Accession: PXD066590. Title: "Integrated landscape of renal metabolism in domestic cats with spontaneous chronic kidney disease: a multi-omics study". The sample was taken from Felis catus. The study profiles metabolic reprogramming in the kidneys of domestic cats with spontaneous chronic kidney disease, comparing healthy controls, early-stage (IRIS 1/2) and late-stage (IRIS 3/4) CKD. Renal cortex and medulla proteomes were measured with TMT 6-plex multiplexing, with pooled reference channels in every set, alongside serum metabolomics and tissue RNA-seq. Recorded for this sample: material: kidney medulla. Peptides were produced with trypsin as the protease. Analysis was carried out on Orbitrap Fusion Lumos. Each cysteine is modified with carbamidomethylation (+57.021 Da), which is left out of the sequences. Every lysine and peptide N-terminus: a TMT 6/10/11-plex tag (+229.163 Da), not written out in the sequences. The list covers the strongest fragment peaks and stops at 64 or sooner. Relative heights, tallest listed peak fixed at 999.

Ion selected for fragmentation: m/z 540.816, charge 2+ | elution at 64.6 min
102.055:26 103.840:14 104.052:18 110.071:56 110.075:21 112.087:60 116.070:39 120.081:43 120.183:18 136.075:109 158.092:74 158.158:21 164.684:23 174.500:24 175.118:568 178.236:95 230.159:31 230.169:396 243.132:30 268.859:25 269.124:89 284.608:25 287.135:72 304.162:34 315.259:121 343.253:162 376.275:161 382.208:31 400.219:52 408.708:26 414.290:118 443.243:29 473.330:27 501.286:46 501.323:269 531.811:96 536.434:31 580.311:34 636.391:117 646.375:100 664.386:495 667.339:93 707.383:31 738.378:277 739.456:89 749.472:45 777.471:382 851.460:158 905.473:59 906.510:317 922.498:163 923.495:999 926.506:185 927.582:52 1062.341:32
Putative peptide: LASYLER
Est. probability: 98%
PTMs: only the fixed ones
Chemical formula: C46[13C]4H82N11[15N]O14
Share of listed intensity explained: 61%
Bond coverage: 6 of 6
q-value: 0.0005
Neutral mass: 1079.617 Da
Order not shown by the fragments: none
Annotation:
175.118	y1 +R
304.162	y2 +E
580.311	y4 +YL
667.339	y5 +S
738.378	y6 +A
343.253	b1 +L
414.290	b2 +A
501.323	b3 +S
664.386	b4 +Y
777.471	b5 +L
906.510	b6 +E
158.092	y1-17
287.135	y2-17
400.219	y3-17
646.375	b4-18
315.259	a1
473.330	a3
636.391	a4
749.472	a5
531.811	p-18^2+
243.132	internal-LE
102.055	immonium E
112.087	immonium R-17
136.075	immonium Y
230.169	cleaved tag